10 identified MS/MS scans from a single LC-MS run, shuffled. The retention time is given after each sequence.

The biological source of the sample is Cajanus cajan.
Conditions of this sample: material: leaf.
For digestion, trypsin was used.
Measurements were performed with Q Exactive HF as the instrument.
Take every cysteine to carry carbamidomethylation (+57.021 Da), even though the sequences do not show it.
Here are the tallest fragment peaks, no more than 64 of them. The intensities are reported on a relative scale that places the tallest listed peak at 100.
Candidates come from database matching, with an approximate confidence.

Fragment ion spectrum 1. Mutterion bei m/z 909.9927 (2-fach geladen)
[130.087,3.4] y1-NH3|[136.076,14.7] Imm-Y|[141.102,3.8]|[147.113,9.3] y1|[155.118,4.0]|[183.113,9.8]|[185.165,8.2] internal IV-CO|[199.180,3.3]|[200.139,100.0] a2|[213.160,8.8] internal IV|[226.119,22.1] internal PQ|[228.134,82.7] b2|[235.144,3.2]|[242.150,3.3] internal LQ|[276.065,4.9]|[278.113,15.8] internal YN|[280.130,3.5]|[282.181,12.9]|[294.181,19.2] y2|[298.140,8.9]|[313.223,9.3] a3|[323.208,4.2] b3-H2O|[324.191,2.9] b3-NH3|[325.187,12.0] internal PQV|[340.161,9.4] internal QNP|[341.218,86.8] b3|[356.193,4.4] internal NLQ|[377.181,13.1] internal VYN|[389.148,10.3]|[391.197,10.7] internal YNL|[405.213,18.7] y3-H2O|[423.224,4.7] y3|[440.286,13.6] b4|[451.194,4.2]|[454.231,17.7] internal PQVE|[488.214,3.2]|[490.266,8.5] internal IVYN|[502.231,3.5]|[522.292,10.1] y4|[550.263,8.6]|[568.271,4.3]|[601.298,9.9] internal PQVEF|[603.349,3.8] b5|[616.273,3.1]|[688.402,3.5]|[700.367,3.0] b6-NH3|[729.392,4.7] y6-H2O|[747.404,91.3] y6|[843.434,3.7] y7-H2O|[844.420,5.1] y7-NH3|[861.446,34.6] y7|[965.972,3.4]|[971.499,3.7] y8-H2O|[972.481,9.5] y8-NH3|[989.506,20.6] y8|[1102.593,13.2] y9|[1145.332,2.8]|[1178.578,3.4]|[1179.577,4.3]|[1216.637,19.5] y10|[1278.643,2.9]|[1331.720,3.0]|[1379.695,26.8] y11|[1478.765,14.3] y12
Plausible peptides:
1) NLIVYNLQNPQVEFK | very high, 99%
tR = 87.3 min

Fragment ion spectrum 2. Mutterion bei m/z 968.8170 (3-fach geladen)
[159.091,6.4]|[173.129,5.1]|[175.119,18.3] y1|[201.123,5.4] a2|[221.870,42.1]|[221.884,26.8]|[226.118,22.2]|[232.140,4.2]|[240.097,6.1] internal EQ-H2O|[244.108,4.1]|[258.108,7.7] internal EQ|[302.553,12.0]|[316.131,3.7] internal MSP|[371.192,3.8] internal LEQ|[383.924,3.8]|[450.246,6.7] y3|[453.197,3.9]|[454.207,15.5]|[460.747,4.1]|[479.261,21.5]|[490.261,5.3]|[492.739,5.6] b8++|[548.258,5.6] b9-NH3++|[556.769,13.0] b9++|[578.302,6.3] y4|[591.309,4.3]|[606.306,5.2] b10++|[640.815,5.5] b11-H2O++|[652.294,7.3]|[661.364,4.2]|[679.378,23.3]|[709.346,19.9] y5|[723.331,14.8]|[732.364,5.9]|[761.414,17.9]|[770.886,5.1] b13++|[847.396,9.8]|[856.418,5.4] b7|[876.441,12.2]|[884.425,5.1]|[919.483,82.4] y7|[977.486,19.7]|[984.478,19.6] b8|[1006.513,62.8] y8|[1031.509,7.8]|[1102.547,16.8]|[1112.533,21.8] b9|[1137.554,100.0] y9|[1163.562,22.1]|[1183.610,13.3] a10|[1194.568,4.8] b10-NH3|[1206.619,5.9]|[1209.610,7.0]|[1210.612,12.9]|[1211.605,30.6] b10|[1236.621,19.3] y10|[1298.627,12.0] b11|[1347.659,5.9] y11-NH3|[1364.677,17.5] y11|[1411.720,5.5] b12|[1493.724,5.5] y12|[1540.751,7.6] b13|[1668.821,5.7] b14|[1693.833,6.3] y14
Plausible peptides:
1) LDLRDENQQVSLEQVMSPIMQQFR | very high, 99%
tR = 110.6 min

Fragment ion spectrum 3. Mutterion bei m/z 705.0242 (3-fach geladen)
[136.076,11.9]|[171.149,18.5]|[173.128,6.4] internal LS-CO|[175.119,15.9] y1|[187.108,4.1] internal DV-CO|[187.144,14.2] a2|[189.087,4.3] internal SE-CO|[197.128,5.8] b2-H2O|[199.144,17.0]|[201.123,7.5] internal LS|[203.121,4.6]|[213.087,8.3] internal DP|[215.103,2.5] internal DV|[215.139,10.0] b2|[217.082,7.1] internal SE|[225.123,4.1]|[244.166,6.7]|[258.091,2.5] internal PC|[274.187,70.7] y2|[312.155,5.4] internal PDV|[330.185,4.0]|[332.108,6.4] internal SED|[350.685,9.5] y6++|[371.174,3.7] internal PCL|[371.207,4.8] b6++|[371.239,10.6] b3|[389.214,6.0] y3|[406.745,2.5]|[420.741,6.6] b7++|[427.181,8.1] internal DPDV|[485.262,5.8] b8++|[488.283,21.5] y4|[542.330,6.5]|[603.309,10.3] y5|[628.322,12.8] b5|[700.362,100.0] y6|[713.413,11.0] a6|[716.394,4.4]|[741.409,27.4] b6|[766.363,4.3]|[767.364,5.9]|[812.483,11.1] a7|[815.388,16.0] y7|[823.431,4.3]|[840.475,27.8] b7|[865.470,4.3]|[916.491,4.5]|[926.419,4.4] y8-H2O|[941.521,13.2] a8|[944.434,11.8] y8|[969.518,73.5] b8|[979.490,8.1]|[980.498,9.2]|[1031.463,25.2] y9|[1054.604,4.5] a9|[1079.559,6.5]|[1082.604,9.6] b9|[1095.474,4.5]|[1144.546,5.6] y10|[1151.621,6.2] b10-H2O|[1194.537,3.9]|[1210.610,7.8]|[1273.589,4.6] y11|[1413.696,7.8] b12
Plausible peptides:
1) TIRPCLVELSEDPDVDVR | very high, 99%
tR = 74.5 min

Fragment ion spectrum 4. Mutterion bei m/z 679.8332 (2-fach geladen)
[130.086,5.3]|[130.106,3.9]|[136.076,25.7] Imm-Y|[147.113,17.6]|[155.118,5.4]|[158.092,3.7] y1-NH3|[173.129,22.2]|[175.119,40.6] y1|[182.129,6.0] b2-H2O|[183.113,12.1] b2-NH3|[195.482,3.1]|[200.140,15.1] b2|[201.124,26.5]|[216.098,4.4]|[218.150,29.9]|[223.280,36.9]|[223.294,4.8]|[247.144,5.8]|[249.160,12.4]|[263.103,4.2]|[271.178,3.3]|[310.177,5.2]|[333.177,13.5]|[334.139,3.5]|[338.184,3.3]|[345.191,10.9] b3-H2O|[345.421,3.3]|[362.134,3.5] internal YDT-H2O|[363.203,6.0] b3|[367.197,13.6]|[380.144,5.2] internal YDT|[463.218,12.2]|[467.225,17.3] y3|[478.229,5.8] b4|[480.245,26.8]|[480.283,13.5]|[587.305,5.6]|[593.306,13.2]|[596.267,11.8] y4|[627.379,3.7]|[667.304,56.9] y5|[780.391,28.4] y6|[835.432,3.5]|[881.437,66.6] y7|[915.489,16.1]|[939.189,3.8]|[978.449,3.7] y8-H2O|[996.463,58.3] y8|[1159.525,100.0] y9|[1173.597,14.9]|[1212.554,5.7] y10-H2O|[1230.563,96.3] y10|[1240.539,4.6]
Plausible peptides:
1) KAYDTIAEYER | very high, 99%
tR = 43.0 min

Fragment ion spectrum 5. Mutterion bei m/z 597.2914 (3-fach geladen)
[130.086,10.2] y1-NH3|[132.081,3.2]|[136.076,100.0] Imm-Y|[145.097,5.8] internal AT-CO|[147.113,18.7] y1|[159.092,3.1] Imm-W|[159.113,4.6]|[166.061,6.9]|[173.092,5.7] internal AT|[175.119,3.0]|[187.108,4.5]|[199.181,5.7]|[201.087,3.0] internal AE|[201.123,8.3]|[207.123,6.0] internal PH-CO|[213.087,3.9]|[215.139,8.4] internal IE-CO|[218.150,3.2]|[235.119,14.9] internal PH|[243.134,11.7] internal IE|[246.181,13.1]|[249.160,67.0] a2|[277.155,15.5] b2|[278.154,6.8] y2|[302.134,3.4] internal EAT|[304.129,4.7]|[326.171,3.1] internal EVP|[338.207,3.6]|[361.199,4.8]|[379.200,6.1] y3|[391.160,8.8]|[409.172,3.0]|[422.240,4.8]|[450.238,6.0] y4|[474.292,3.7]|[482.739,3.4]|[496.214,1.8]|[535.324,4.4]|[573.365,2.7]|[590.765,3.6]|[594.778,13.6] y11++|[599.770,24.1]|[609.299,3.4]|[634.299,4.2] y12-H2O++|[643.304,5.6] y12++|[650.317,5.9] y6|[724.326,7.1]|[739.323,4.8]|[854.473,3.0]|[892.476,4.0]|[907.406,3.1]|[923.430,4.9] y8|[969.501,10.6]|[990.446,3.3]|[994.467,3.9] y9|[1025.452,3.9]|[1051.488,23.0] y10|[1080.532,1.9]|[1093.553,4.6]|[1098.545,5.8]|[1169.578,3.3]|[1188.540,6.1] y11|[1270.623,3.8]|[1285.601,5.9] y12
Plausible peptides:
1) YIEVPHGASWAEATMK | very high, 99%
tR = 69.0 min

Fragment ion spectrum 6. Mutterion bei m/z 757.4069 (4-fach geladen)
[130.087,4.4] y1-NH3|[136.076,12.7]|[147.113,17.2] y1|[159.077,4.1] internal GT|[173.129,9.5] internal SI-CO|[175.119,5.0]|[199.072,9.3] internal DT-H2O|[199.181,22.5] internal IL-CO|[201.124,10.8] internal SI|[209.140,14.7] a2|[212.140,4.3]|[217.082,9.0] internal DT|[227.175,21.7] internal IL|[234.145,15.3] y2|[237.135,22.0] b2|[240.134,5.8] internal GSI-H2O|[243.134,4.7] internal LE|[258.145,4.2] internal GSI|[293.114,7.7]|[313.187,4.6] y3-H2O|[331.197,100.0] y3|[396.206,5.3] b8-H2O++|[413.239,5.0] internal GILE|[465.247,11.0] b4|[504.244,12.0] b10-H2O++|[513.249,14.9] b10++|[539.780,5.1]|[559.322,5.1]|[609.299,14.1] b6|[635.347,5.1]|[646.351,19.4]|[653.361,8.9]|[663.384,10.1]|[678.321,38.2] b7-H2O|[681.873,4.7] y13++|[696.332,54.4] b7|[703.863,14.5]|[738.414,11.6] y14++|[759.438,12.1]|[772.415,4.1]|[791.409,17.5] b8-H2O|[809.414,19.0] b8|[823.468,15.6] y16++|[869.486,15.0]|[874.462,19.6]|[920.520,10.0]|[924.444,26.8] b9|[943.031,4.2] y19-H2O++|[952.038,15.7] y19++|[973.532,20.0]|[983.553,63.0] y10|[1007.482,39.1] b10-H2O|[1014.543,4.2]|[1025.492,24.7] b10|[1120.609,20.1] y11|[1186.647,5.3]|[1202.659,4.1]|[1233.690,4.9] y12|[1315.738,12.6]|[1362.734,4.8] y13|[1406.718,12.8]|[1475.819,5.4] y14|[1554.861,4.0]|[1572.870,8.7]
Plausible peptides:
1) HVLDSGSIDTVGTVGILELHPGAINSIPSK | very high, 99%
tR = 91.9 min

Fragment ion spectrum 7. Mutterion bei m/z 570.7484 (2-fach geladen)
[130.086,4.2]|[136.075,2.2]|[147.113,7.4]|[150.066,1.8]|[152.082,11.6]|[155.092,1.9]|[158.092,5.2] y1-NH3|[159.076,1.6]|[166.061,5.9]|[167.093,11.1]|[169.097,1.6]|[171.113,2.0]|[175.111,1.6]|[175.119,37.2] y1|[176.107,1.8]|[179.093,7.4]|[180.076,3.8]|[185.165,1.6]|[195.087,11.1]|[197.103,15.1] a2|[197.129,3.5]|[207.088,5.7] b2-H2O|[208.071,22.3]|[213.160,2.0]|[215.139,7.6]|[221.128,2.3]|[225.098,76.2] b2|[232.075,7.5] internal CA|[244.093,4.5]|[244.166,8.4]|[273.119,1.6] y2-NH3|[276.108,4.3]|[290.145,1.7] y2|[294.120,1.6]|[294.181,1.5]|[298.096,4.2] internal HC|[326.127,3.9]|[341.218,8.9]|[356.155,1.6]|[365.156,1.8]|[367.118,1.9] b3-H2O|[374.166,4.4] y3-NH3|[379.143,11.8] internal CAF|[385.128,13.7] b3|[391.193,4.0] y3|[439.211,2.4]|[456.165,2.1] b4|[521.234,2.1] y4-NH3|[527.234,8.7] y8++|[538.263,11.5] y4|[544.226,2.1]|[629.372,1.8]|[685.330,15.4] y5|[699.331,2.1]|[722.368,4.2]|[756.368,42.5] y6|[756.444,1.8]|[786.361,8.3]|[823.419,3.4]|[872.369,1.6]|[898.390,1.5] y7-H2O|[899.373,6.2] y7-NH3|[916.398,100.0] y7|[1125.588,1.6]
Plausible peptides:
1) SHCAFFTDR | very high, 99%
tR = 41.4 min

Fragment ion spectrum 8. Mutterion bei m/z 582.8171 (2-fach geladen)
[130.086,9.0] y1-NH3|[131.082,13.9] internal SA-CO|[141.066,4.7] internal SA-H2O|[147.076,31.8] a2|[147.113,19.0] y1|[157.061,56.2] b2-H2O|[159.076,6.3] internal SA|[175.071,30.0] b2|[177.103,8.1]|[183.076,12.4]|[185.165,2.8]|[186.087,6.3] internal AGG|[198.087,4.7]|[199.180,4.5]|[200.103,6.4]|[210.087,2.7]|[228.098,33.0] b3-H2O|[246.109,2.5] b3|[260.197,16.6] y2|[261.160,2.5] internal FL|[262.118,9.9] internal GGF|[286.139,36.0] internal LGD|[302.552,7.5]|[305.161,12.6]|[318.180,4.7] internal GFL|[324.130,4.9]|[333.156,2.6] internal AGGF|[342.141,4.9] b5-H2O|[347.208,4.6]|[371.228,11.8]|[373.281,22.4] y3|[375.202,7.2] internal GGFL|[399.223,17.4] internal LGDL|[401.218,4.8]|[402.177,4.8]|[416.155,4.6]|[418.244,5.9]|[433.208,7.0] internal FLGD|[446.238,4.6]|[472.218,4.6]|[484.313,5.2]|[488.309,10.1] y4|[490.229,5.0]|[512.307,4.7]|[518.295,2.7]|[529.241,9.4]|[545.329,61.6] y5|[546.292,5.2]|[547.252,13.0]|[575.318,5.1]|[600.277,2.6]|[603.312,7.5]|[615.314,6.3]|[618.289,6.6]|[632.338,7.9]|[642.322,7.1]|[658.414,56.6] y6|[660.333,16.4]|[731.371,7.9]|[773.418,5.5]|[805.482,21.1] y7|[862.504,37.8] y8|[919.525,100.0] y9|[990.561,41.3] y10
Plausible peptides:
1) SSAGGFLGDLIK | very high, 99%
tR = 89.8 min

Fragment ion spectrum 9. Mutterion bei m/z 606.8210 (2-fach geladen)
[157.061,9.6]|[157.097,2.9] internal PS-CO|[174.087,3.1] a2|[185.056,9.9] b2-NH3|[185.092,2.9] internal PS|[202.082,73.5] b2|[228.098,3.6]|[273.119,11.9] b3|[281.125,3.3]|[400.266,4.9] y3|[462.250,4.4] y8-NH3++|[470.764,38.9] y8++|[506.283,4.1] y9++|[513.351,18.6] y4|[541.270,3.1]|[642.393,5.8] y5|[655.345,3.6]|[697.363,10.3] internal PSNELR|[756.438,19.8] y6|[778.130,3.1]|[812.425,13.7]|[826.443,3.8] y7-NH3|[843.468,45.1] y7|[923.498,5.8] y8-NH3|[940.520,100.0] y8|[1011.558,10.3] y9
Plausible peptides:
1) SNAPSNELRPK | very high, 99%
tR = 23.9 min

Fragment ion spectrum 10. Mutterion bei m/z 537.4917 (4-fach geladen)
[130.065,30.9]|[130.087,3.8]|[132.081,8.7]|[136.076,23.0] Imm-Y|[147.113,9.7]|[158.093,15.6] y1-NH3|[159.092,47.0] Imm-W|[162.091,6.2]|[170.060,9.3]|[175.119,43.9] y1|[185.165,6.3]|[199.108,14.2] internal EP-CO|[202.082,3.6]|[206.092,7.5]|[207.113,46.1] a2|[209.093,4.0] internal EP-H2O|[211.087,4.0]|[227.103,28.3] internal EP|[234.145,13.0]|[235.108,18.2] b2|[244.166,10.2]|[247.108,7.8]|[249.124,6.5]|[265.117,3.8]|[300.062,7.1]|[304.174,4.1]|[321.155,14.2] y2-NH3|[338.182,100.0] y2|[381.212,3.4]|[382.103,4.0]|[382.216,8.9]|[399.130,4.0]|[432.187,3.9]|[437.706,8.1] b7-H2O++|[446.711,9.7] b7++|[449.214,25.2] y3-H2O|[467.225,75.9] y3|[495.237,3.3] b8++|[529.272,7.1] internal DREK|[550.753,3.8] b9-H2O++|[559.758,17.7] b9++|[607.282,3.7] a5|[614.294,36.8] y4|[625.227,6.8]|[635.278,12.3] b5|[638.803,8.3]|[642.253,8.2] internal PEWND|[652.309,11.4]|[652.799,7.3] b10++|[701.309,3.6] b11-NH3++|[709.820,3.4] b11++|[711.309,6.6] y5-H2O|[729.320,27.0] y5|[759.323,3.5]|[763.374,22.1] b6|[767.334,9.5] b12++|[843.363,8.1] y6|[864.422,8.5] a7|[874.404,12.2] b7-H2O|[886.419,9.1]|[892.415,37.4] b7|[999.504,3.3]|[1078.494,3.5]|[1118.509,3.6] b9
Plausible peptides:
1) SFDREKEPEWNDFEYR | very high, 99%
tR = 62.8 min